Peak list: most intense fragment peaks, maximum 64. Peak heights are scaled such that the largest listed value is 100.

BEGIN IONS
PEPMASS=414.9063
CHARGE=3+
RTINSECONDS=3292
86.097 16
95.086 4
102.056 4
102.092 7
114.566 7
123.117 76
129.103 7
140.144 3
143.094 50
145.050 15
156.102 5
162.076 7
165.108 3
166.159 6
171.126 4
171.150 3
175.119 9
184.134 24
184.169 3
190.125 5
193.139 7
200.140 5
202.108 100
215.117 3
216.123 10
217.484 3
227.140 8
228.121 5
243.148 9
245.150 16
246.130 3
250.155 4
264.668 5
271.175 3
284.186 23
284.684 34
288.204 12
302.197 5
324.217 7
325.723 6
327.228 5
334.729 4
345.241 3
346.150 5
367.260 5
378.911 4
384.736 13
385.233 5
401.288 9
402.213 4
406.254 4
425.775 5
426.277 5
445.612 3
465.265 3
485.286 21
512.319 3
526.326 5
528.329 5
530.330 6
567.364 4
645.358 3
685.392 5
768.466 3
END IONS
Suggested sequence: NLKEIDELIR
Reliability: 90%
Modified residues: none
Monoisotopic mass: 1241.6980 Da
Intensity explained: 11%
Protein: Uncharacterized protein (Esi_0189_0025, D7FPF1)
Fragment ions: 175.119: y1, 288.204: y2, 401.288: y3, 530.330: y4, 645.358: y5, 271.175: y2-17, 512.319: y4-18, 200.140: a2, 86.097: Imm-L/I, 102.056: Imm-E

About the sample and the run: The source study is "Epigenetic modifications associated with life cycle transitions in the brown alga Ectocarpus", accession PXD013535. The biological material was derived from Ectocarpus siliculosus. Recorded for this sample: strain: Ec32; material: histones from isolated nuclei; extract: acid-extracted histones, SDS-PAGE gel band, protease digest. Digestion enzyme: trypsin. Data were collected with HCD fragmentation on Q Exactive HF-X.